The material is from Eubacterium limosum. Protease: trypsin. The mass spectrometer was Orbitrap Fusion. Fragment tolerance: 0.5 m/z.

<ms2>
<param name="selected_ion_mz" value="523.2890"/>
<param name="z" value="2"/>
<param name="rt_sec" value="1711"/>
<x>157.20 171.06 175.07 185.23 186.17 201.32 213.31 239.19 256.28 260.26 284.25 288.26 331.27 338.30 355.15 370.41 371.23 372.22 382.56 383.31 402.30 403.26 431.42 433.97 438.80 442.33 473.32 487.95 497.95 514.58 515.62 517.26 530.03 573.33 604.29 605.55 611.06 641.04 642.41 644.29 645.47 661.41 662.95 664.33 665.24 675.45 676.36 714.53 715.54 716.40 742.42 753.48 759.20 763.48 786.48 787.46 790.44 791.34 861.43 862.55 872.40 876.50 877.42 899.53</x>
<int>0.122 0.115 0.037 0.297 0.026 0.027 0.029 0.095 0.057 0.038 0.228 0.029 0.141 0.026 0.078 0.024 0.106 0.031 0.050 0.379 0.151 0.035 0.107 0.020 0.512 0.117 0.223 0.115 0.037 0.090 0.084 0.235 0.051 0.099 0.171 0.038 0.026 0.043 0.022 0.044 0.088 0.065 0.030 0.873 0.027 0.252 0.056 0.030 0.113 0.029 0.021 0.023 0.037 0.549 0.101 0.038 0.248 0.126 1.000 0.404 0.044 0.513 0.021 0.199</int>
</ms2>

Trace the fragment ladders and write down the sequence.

The precursor ion at m/z 523.2890 carries charge 2+, so its neutral mass is 1044.563 Da.

y fragments, read from the C-terminus, starting with one water and one proton (19.018):
y2 260.26: +241.24 = tentatively K/Q + L/I, order unknown
y3 331.27: +71.01 = A
y4 402.30: +71.03 = A
y5 473.32: +71.02 = A
y6 604.29: +130.97 = M
y7 675.45: +71.16 = A
y8 790.44: +114.99 = D
y9 861.43: +70.99 = A
From: last y ion; to: whole peptide (MH+); difference: 184.14 = tentatively A + L/I, or P + S, order unknown

From the N-terminus, the b series, with one proton (1.007) as its origin:
b2 185.23: +184.22 = tentatively A + L/I, or P + S, order unknown
b3 256.28: +71.05 = A
b4 371.23: +114.95 = D
b5 442.33: +71.10 = A
b6 573.33: +131.00 = M
b7 644.29: +70.96 = A
b9 786.48: +142.19 = perhaps A + A
b10 899.53: +113.05 = L/I
Last b ion to MH+ minus water: 128.03 = K/Q

So far the sequence reads <gap 184.22>ADAMAAAL(K/Q), with masses in place of the unread parts. L stands for leucine or isoleucine, which have the same mass.

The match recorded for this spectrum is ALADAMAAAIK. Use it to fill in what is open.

184.22 = AL (calculated 184.121)
The whole peptide comes to 1044.564 Da, against 1044.563 measured.

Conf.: high
What each peak is: a2 (157.20); b2 (185.23); b3-NH3 (239.19); b3 (256.28); y2 (260.26); y3 (331.27); y7++ (338.30); b4 (371.23); b4 isotope (372.22); y4 (402.30); y4 isotope (403.26); y9++ (431.42); b5 (442.33); y5 (473.32); y10++ (487.95); parent-H2O++ (514.58); b6 (573.33); y6 (604.29); b7 (644.29); y7 (675.45); y7 isotope (676.36); b9 (786.48); b9 isotope (787.46); y8 (790.44); y8 isotope (791.34); y9 (861.43); y9 isotope (862.55); b10 (899.53)